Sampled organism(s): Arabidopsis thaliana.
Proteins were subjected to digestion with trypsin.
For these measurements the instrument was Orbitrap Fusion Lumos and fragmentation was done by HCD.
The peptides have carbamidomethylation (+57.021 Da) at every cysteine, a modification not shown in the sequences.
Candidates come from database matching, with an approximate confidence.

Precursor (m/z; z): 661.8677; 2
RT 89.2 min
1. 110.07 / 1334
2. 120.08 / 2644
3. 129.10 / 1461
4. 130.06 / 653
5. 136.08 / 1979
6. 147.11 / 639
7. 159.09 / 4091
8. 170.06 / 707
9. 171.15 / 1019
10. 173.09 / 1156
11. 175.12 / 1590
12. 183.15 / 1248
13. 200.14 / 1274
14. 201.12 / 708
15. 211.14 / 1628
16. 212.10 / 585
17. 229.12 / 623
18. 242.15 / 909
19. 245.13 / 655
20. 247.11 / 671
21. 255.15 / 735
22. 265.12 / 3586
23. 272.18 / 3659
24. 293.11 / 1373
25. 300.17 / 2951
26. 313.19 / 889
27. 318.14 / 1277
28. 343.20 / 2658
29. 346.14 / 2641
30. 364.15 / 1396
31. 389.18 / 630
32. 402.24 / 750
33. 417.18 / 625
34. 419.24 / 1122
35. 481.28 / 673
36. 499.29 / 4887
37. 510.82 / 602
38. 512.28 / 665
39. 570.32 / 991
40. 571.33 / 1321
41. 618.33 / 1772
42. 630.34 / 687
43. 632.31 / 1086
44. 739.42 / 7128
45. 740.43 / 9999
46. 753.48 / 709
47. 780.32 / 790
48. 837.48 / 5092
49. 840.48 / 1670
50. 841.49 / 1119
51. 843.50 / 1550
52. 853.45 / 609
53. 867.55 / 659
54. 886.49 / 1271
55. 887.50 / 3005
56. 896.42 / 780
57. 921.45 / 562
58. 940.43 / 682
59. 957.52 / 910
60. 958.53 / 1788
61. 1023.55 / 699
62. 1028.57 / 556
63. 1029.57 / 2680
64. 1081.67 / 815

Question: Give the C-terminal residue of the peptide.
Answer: K, lysine.

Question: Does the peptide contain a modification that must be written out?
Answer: No, there is none to report.

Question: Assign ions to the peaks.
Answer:
y1 +K 147.11
y4 +PAS 402.24
y5 +P 499.29
y6 +A 570.32
y8 +GI 740.43
y9 +P 837.48
y9++ 419.24
y10++ +W 512.28
b2 +WL 300.17
y1-H2O 129.10
y5-H2O 481.28
a2 272.18
int GIA 242.15
imm. W 159.09

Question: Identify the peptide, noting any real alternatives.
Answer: WLWPGIAPPASK
Posterior probability: 99%
Likely interfering peptide: EYAAFPAPWLR/2 at m/z 660.84, with y1 175.12, b2 293.11, b3 364.15, y4 571.33, y6 739.42, y7 886.49, y8 957.52, y9 1028.57